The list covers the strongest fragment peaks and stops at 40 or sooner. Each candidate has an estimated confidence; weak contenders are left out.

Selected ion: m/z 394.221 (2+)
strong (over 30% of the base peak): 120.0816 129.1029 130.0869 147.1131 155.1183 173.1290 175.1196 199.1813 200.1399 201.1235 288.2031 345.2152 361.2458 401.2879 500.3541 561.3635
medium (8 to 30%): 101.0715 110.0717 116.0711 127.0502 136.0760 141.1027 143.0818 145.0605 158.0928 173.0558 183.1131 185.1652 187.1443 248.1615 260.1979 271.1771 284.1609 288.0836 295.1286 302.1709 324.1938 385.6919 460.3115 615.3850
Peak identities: 175.1196 [y1 +R]; 288.2031 [y2 +I]; 401.2879 [y3 +L]; 500.3541 [y4 +V]; 615.3850 [y5 +D]; 173.0558 [b2 +DG]; 288.0836 [b3 +D]; 158.0928 [y1-NH3]; 271.1771 [y2-NH3]; 145.0605 [a2]
ID: DGDVLIR
Assignment confidence: 0.99
Elemental formula: C33H58N10O12
Calculated monoisotopic mass: 786.4236 Da
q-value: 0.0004
Protein: ABC transporter, solute-binding protein (FUT82_04000, A0A0B7GWG8)
Observed mass: 786.427 Da
Order taken from the database: D1-G2

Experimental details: The digest was prepared with trypsin. Spectrometer: Q Exactive.